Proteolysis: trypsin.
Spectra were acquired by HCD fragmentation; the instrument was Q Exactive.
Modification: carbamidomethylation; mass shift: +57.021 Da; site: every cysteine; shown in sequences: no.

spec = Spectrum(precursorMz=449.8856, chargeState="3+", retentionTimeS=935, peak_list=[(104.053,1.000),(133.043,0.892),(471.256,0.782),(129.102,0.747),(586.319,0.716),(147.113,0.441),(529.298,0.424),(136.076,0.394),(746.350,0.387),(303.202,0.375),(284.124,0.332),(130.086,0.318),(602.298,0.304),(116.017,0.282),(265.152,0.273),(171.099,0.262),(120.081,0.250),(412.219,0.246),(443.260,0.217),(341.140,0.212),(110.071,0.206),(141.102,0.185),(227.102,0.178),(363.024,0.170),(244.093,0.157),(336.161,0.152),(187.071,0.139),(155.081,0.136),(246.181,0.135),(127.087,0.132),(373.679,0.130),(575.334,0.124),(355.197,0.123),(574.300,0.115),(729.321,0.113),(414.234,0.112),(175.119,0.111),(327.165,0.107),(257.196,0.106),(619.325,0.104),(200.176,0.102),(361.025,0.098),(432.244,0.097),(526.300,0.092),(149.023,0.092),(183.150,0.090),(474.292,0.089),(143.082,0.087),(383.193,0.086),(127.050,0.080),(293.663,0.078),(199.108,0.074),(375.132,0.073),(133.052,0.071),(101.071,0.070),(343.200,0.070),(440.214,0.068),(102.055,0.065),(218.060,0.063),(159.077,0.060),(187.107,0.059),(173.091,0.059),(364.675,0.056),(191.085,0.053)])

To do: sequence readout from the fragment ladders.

Since the precursor at m/z 449.8856 has charge 3+, its neutral mass is 1346.635 Da.

y ions read from the C-terminal end; the starting point is water plus a proton (19.018):
y1 147.113: +128.095 = K
y2 246.181: +99.068 = V
y3 303.202: +57.021 = G
y4 432.244: +129.042 = E
y5 529.298: +97.054 = P
y6 586.319: +57.021 = G
y7 746.350: +160.031 = C(+57.02)
MH+ minus the last y ion: 601.29 = a gap of unknown composition

b-ion ladder, read starting at the N-terminus, from a single proton (1.007):
b? 343.200: +342.193 = possibly R + W (order not shown)
b? 414.234: +71.034 = A
b? 471.256: +57.022 = G
b? 602.298: +131.042 = M

Combined: <gap 342.193>AGMCGPEGVK. These steps give only the mass of each gap.

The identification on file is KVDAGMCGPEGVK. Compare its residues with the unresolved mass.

342.193: KVD, 342.190 by calculation
The peptide's calculated mass is 1346.632 Da.

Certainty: 0.99
Peak labels: y1 (147.113); y2 (246.181); y3 (303.202); y4 (432.244); y5 (529.298); y5++ (265.152); y6 (586.319); y6++ (293.663); y7 (746.350); y7++ (373.679); b3 (343.200); b4 (414.234); b5 (471.256); b6 (602.298); y1-H2O (129.102); y1-NH3 (130.086); y7-NH3 (729.321); y7-H2O++ (364.675); b4-NH3++ (199.108); a2 (200.176); a5 (443.260); a6 (574.300); int(GP-CO) (127.087); int(GP) (155.081); int(DA-CO) (159.077); int(DA) (187.071); int(CG) (218.060); int(PE) (227.102); int(DAG) (244.093); int(GPE) (284.124); int(DAGM) (375.132); int(PEGV) (383.193); E immonium (102.055); M immonium (104.053); C(cam) immonium (133.043)